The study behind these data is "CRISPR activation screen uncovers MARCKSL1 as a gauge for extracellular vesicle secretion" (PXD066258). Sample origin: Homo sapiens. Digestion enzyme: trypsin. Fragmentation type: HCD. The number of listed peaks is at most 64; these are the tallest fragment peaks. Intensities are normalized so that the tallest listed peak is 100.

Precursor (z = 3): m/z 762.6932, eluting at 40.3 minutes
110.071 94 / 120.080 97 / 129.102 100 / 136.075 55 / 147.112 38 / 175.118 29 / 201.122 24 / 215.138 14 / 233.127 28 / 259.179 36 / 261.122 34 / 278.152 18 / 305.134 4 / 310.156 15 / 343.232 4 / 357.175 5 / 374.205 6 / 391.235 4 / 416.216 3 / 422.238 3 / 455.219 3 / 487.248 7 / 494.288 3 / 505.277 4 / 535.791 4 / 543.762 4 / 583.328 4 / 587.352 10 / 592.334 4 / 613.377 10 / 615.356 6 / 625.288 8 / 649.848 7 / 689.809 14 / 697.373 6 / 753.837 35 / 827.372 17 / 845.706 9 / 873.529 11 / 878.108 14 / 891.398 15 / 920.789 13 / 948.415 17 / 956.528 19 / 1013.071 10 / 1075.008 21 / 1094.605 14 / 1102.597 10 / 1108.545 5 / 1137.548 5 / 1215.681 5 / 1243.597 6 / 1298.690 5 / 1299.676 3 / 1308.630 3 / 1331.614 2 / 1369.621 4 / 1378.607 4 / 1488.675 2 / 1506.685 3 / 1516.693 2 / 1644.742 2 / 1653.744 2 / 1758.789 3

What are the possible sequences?
HGQFTLRDMYEQFQNIMK
Conf.: confident
Next best: none

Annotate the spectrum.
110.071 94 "Imm-H" / 120.080 97 "Imm-F" / 129.102 100 "y1-H2O+" / 136.075 55 "Imm-Y" / 147.112 38 "y1+" / 175.118 29 "none" / 201.122 24 "none" / 215.138 14 "internal TL" / 233.127 28 "none" / 259.179 36 "none" / 261.122 34 "y2-NH3+" / 278.152 18 "y2+" / 305.134 4 "b3-H2O+" / 310.156 15 "none" / 343.232 4 "none" / 357.175 5 "none" / 374.205 6 "y3-NH3+" / 391.235 4 "y3+" / 416.216 3 "none" / 422.238 3 "none" / 455.219 3 "none" / 487.248 7 "none" / 494.288 3 "none" / 505.277 4 "y4+" / 535.791 4 "none" / 543.762 4 "b9++" / 583.328 4 "none" / 587.352 10 "none" / 592.334 4 "none" / 613.377 10 "none" / 615.356 6 "none" / 625.288 8 "b10++" / 649.848 7 "none" / 689.809 14 "b11++" / 697.373 6 "none" / 753.837 35 "b12++" / 827.372 17 "b13++" / 845.706 9 "none" / 873.529 11 "none" / 878.108 14 "none" / 891.398 15 "b14++" / 920.789 13 "none" / 948.415 17 "b15++" / 956.528 19 "none" / 1013.071 10 "none" / 1075.008 21 "y17++" / 1094.605 14 "none" / 1102.597 10 "none" / 1108.545 5 "none" / 1137.548 5 "none" / 1215.681 5 "none" / 1243.597 6 "none" / 1298.690 5 "none" / 1299.676 3 "none" / 1308.630 3 "none" / 1331.614 2 "y10+" / 1369.621 4 "none" / 1378.607 4 "b11+" / 1488.675 2 "b12-H2O+" / 1506.685 3 "b12+" / 1516.693 2 "none" / 1644.742 2 "none" / 1653.744 2 "b13+" / 1758.789 3 "none"

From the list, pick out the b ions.
b9, b10, b11, b12, b13, b14 and b15.

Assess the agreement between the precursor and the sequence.
We calculate m/z 762.6980, so the error is -6.3 ppm.